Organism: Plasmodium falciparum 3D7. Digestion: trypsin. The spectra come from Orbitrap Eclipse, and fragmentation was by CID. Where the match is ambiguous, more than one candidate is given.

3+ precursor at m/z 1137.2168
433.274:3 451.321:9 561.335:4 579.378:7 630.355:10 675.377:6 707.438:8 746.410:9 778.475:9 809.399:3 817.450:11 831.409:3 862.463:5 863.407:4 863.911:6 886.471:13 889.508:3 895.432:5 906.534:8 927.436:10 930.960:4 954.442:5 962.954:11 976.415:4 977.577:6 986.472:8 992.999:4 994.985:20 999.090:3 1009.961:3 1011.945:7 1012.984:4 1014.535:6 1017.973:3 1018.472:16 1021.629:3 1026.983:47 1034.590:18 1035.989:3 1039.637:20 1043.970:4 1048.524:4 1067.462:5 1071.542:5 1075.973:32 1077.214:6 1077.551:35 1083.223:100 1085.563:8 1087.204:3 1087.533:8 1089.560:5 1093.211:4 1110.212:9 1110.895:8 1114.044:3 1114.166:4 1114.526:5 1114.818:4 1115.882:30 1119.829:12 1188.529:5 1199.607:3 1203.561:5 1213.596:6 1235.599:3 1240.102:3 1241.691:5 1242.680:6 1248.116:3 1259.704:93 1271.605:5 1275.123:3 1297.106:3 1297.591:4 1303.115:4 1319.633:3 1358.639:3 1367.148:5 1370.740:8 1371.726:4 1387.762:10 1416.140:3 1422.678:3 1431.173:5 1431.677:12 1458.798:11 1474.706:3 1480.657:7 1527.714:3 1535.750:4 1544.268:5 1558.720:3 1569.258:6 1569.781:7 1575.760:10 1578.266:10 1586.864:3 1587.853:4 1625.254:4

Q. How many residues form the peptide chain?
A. 25 residues in total.

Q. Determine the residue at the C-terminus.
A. Lysine [K].

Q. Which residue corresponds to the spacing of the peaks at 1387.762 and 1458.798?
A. The residue matching the gap of 71.036 is alanine (A), residue mass 71.037.

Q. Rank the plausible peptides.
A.
1. [TMTpro]-QQNAAS[Phospho]QANQM[Oxidation]NHQAQPQGAQAQQK[TMTpro] (99%)

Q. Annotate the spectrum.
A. 1259.70 -> y9, 1026.98 -> b16-98^2+, 1075.97 -> b16^2+, 1115.88 -> parent-64^3+, 1034.59 -> y7, 886.47 -> b6-98, 1431.68 -> b24-98^2+ isotope, 817.45 -> b5, 1458.80 -> y11, 962.95 -> b15-98^2+, 1387.76 -> y10, 927.44 -> b14-98^2+, 630.36 -> y9^2+, 451.32 -> y1, 778.48 -> y4, 746.41 -> b4, 1085.56 -> b8-98, 906.53 -> y5, 707.44 -> y3, 1370.74 -> y10-17, 1011.95 -> b15^2+, 579.38 -> y2, 675.38 -> b3, 1242.68 -> y9-17, 1014.54 -> b7-98, 863.91 -> b13-98^2+ isotope, 977.58 -> y6, 1213.60 -> y19^2+, 862.46 -> y13^2+, 1431.17 -> b24-98^2+, 1188.53 -> b18^2+, 1203.56 -> b20-98^2+, 1367.15 -> b23-98^2+, 1067.46 -> b16-17^2+, 1297.59 -> b9, 1303.12 -> b22-98^2+, 993.00 -> y15^2+, 863.41 -> b13-98^2+, 561.34 -> b2, 976.42 -> b14^2+, 1048.52 -> y16-17^2+, 1199.61 -> b9-98, 1248.12 -> y20-98^2+, 1114.04 -> y17^2+, 1586.86 -> y12, 1474.71 -> b11-98, 1297.11 -> y20^2+, 889.51 -> y5-17, 433.27 -> b1, 1416.14 -> b23^2+

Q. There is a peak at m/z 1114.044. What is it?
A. Peak at m/z 1114.044, assigned y17^2+: the last 17 residues (NQMNHQAQPQGAQAQQK), charge 2+.

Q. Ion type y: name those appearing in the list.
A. y1, y2, y3, y4, y5, y6, y7, y9, y10, y11, y12, y13, y15, y17, y19 and y20.